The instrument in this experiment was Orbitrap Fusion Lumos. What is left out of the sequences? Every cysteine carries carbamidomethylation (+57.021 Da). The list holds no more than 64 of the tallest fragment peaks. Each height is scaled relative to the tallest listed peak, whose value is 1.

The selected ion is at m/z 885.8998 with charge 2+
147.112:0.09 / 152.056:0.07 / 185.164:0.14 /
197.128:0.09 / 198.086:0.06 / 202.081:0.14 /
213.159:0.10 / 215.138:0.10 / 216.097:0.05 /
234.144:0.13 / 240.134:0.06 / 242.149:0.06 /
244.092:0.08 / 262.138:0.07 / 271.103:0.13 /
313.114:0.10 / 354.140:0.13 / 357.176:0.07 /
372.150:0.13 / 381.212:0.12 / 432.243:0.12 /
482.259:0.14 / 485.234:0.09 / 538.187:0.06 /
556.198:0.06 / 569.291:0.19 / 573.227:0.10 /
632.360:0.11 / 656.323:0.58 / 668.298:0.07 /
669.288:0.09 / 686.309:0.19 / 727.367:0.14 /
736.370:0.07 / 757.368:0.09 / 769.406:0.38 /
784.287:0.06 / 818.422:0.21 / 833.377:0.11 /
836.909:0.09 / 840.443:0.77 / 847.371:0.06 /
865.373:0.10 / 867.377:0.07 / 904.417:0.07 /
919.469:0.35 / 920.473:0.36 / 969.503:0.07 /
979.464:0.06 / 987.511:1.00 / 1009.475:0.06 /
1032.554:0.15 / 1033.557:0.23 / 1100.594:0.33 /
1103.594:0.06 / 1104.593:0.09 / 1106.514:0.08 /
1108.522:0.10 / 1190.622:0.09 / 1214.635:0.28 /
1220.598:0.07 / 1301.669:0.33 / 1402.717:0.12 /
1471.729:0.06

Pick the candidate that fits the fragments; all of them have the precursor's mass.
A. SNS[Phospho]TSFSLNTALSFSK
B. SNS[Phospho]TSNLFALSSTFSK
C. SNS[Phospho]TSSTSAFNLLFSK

B. Count the b and y ions that match: 7 for A, 15 for B and 7 for C.

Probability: 0.95
Labelled peaks: y1 at 147.112, b2 at 202.081, y2 at 234.144, b3-H3PO4 at 271.103, b4-H3PO4 at 372.150, y3 at 381.212, y4 at 482.259, y5 at 569.291, b6-H3PO4 at 573.227, y6 at 656.323, b7-H3PO4 at 686.309, y14-H3PO4++ at 736.370, y7 at 769.406, b7 at 784.287, b8-H3PO4 at 833.377, p-H3PO4++ at 836.909, y8 at 840.443, b9-H3PO4 at 904.417, y9-H2O at 969.503, y9 at 987.511, y10 at 1100.594, y11 at 1214.635, y12 at 1301.669, y13 at 1402.717, y14-H3PO4 at 1471.729